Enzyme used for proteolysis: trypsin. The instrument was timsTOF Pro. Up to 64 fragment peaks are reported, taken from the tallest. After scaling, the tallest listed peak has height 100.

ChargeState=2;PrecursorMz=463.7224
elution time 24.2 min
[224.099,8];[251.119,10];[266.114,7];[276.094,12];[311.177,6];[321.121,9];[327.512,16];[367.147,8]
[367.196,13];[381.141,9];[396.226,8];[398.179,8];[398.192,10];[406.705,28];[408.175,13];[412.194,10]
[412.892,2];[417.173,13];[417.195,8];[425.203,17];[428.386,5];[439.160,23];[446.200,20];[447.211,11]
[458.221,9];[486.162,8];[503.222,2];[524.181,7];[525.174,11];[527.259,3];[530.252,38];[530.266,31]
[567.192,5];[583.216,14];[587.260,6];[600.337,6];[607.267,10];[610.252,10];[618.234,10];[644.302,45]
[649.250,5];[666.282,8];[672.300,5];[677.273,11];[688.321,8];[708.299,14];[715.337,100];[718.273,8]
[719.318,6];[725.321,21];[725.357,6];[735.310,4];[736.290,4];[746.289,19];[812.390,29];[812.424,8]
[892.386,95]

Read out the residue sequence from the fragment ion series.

The neutral mass of the precursor (m/z 463.7224, 2+) is 925.430 Da.

Take water plus a proton (19.018) as the start and read the y series from the C-terminus:
y? 367.196: +348.178 = a gap that this step does not resolve
y? 530.266: +163.070 = Y
y? 644.302: +114.036 = N
y? 715.337: +71.035 = A
y? 812.390: +97.053 = P
Remaining mass between the last y ion and MH+: 114.05 = N

Result: NPANY[gap 348.178], incomplete where a mass is shown.

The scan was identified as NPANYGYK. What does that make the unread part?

The gap of 348.178 is GYK, calculated 348.180.
Peptide mass: 925.429 Da (calculated).

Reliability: firm
What each peak is: 715.337 y6, 644.302 y5, 530.266 y4, 812.390 y7, 406.705 y7²⁺, 446.200 internal PANY, 367.196 y3, 666.282 internal PANYGY, 266.114 b3-NH3, 503.222 internal PANYG